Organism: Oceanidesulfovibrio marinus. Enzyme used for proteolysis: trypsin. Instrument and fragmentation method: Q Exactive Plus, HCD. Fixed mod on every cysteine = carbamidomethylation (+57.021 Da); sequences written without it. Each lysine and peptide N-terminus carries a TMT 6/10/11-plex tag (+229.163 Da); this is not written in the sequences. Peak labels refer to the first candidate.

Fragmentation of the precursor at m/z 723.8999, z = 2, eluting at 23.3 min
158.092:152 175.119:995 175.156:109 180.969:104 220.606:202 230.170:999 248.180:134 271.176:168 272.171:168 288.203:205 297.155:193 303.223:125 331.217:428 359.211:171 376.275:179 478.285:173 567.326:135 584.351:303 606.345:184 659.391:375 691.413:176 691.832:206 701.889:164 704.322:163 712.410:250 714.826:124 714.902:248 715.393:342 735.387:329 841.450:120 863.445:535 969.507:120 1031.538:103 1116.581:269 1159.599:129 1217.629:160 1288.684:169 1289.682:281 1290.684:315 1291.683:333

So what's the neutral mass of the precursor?
In daltons, 1445.785, from (m/z − 1.00728) × 2.

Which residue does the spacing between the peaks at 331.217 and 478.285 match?
The separation is 147.068, consistent with phenylalanine (F) at residue mass 147.068.

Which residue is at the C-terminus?
Arginine, written R.

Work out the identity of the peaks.
y1 175.119
y2 288.203
y5 584.351
y6 712.410
y7 841.450
y8 969.507
y9 1116.581
b1 331.217
b2 478.285
b3 606.345
b4 735.387
b5 863.445
b7 1031.538
b8 1159.599
y1-NH3 158.092
y2-NH3 271.176
y5-NH3 567.326
a1 303.223
int QPA 297.155
tag ion 230.170

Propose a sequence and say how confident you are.
* TFQEQPAQLR (confidence 0.99)

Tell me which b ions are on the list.
b1, b2, b3, b4, b5, b7 and b8.